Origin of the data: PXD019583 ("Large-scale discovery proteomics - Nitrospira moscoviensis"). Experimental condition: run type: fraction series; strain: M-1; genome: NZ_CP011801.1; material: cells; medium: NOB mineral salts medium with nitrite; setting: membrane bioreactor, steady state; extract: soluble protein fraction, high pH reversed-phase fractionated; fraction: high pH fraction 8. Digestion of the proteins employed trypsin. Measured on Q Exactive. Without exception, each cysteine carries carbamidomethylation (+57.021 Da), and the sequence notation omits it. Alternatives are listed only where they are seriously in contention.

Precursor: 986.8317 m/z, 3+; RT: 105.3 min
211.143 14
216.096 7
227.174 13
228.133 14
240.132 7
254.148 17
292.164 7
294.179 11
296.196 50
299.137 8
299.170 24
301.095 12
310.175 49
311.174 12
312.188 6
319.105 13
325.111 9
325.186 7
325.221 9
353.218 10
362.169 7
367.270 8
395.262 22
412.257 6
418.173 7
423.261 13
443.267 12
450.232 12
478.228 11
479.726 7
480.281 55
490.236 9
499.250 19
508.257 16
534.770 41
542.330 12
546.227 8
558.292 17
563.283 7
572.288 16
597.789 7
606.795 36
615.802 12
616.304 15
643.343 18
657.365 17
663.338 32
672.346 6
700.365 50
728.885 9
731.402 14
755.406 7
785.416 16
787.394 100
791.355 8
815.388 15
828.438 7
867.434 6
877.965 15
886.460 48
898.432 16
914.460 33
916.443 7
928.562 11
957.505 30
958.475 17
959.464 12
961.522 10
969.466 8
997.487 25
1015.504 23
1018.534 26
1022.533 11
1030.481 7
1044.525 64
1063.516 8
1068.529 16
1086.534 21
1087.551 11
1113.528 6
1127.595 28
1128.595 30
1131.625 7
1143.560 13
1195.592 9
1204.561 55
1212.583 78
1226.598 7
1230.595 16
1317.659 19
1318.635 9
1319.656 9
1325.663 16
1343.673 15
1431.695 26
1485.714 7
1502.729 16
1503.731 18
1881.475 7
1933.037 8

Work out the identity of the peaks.
310.175 = y2 +YK | 423.261 = y3 +L | 480.281 = y4 +G | 643.343 = y5 +Y | 700.365 = y6 +G | 787.394 = y7 +S | 886.460 = y8 +V | 957.505 = y9 +A | 1044.525 = y10 +S | 1204.561 = y11 +C | 1317.659 = y12 +L | 1431.695 = y13 +N | 1502.729 = y14 +A | 1087.551 = y21^2 | 296.196 = b3 +VPV | 395.262 = b4 +V | 542.330 = b5 +F | 657.365 = b6 +D | 785.416 = b7 +Q | 914.460 = b8 +E | 1015.504 = b9 +T | 1086.534 = b10 +A | 1143.560 = b11 +G | 1230.595 = b12 +S | 1343.673 = b13 +L | 292.164 = y2-18 | 1485.714 = y14-17 | 997.487 = b9-18 | 1068.529 = b10-18 | 1212.583 = b12-18 | 1325.663 = b13-18 | 367.270 = a4 | 216.096 = AGS internal | 227.174 = LL internal | 228.133 = NL internal | 299.170 = LAN internal | 301.095 = CSA-18 internal | 319.105 = CSA internal | 362.169 = VFD internal | 412.257 = LLAN internal | 418.173 = CSAV internal | 443.267 = PVVF internal | 558.292 = PVVFD internal | 1503.731 = y14 13C

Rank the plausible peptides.
VPVVFDQETAGSLLANLCSAVSGYGLYK
Estimated confidence: probable
Other possibilities: PVVVFDQETAGSLLANLCSAVSGYGLYK (outside chance)
The order of two neighbouring residues is in doubt.

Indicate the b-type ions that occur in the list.
b3, b4, b5, b6, b7, b8, b9, b10, b11, b12 and b13.